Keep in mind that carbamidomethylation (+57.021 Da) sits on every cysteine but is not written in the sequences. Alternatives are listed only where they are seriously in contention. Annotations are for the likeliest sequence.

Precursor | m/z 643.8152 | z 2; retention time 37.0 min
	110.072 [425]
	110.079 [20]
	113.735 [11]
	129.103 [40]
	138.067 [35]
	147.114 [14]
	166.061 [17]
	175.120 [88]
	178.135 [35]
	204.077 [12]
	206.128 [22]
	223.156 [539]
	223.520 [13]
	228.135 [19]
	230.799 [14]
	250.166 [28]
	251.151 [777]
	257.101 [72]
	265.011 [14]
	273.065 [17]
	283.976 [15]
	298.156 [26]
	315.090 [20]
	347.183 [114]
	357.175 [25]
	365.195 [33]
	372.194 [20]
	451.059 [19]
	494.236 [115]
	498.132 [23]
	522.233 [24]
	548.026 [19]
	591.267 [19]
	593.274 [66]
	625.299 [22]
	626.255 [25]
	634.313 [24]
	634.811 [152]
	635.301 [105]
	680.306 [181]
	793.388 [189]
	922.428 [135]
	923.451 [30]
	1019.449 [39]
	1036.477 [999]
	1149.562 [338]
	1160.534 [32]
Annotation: y1 +R = 175.120, y4 +SMQ(deam) = 522.233, y5 +A = 593.274, y6 +S = 680.306, y7 +L = 793.388, y8 +E = 922.428, y9 +N = 1036.477, y10 +L = 1149.562, b2 +HL = 251.151, b3 +N = 365.195, b4 +E = 494.236, y9-17 = 1019.449, b3-18 = 347.183, a2 = 223.156, precursor-18(2+) = 634.811, precursor-17(2+) = 635.301, internal LN = 228.135, internal LNE = 357.175, H immonium = 110.072
Putative peptide: HLNELSASMQ(deam)R - very strong
Formula: C52H87N17O19S; Calculated monoisotopic mass: 1285.6085 Da; Matched intensity: 87%; Cleavages seen: 8 of 10; From protein: Protein FAM200C (FAM200C, Q8IZ13); Protein positions: 383-393; Species: Homo sapiens; Order not shown by the fragments: S8-Q10

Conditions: Sample origin: Homo sapiens. The enzyme used for digestion was trypsin. Spectra were acquired by HCD fragmentation.